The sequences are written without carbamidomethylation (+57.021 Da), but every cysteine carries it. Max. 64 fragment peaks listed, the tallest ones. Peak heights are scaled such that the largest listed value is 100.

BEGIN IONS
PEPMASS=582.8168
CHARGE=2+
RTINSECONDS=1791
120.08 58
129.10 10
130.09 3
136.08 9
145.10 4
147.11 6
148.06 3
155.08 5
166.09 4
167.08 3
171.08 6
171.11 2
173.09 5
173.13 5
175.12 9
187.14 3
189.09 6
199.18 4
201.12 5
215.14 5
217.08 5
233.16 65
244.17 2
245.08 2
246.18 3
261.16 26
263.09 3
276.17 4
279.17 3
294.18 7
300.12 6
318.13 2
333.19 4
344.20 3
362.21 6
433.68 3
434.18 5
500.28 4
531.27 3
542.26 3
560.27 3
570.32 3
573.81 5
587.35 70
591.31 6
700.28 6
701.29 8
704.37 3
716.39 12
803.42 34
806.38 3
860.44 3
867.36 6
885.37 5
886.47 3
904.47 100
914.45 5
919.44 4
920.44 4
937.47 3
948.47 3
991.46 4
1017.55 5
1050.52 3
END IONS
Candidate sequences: {"FLTSEPTITR": "very high"}
Mods: none; Theoretical neutral mass: 1163.6186 Da; Error: +0.4 ppm; Share of listed intensity explained: 73%; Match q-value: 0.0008; Observed mass: 1163.619 Da; Stretches of unproven order: P6-I8
Peaks accounted for: immonium F at 120.08 | int. TS-H2O at 171.08 | y1 at 175.12 | int. LT-CO at 187.14 | int. TS at 189.09 | int. LT at 215.14 | int. SE at 217.08 | a2 at 233.16 | b2 at 261.16 | y2 at 276.17 | y5²⁺ at 294.18 | int. TSE-H2O at 300.12 | int. TSE at 318.13 | b3-H2O at 344.20 | b3 at 362.21 | y9-H2O²⁺ at 500.28 | b5-H2O at 560.27 | y5-NH3 at 570.32 | prec-H2O²⁺ at 573.81 | y5 at 587.35 | y6 at 716.39 | y7 at 803.42 | y8 at 904.47 | y9 at 1017.55

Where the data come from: The proteins underwent trypsin digestion. Ion dissociation was performed by HCD.